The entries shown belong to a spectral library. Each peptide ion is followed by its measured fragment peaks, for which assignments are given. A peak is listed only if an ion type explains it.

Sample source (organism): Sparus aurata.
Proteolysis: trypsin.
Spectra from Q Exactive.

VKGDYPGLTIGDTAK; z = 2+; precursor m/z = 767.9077
129.102  100 y1-H2O
972.530  43 y10
147.112  26 y1
1307.640  23 y13
218.149  17 y2
718.370  15 y14^2
130.086  13 y1-NH3
491.242  13 y5
400.216  11 b4
228.169  10 b2
1135.592  10 y11
319.196  8 y3
563.279  8 b5
705.372  7 y7
136.075  7 Y immonium
464.211  7 KGDY internal
535.284  6 a5
875.474  5 y9
604.325  5 y6
211.143  4 b2-NH3
ID confidence: 0.99

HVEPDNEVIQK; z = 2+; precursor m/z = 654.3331
209.139  100 a2
110.071  95 H immonium
237.133  78 b2
348.165  60 b3-H2O
821.337  34 b7
129.102  33 y1-H2O
258.144  32 y2-NH3
920.405  32 b8
942.484  31 y8
1071.527  29 y9
147.112  26 y1
366.175  25 b3
257.159  23 y2-H2O
388.253  21 y3
275.170  20 y2
101.071  18 Q immonium
1033.490  17 b9
555.238  15 PDNEV internal
102.055  14 E immonium
130.086  13 y1-NH3
456.170  13 EPDN internal
1053.514  11 y9-H2O
242.149  10 IQ internal
1170.594  9 y10
692.295  9 b6
487.322  8 y4
668.323  8 PDNEVI internal
892.411  7 a8
411.173  7 b7^2
730.403  6 y6
185.091  6 PD-CO internal
578.251  5 b5
213.086  4 PD internal
1161.550  4 b10
343.159  4 NEV internal
ID confidence: 0.99

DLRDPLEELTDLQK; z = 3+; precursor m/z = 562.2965
129.102  100 y1-H2O
604.329  76 y5
201.122  72 a2
147.112  70 y1
710.380  67 b6
597.296  65 b5
500.244  54 b4
968.463  50 b8
839.423  42 b7
130.086  39 y1-NH3
846.454  35 y7
717.410  34 y6
258.144  34 y2-NH3
229.117  32 b2
682.386  27 a6
388.254  27 y3
503.280  25 y4
975.499  21 y8
275.170  21 y2
250.626  16 b4^2
330.165  16 LTD internal
828.441  13 y7-H2O
ID confidence: 0.99

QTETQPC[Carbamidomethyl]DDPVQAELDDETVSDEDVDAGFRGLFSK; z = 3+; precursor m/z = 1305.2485
1663.726  100 y30^2
488.141  62 PC[Carbamidomethyl]DD internal
1420.159  59 y26^2
982.539  56 y9
570.247  55 b5-H2O
1642.755  41 y15
341.143  32 b3-H2O
442.189  30 b4-H2O
1440.698  28 y13
588.259  26 b5
1196.633  25 y11
359.153  24 b3
1097.569  22 y10
443.172  21 b4-NH3
911.500  19 y8
2086.944  18 y19
491.774  17 y9^2
1258.071  17 y23^2
1971.919  17 y18
373.115  16 PC[Carbamidomethyl]D internal
460.198  15 b4
684.261  14 PC[Carbamidomethyl]DDPV internal
1158.024  14 y21^2
1477.671  14 y27^2
821.880  13 y15^2
1299.230  12 parent-H2O^3
325.185  12 PVQ internal
342.127  12 b3-NH3
2201.969  12 y20
1741.826  12 y16
381.210  11 y3
1842.878  11 y17
1311.666  11 y12
1057.381  11 b9-H2O
720.857  11 y13^2
1313.577  11 y24-NH3^2
1555.714  10 y14
1222.549  10 y22^2
1535.183  9 y28^2
598.821  9 y11^2
1654.714  9 y30-H2O^2
ID confidence: 0.99

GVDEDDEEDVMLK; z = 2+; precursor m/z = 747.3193
129.102  100 a2
157.096  36 b2
245.075  32 DE internal
1093.465  27 y9
391.235  23 y3
147.112  23 y1
272.122  20 b3
217.081  20 DE-CO internal
1337.534  19 y11
260.195  15 y2
978.439  15 y8
360.101  12 DED internal
490.303  12 y4
863.413  11 y7
734.371  11 y6
605.329  11 y5
130.086  9 y1-NH3
1222.507  7 y10
489.144  6 EDDE internal
342.091  4 DED-H2O internal
215.101  4 VD internal
475.128  4 DEDD internal
1204.495  3 y10-H2O
344.143  3 VDE internal
374.117  3 DEE internal
227.065  3 DE-H2O internal
845.403  3 y7-H2O
104.053  2 M immonium
ID confidence: 0.99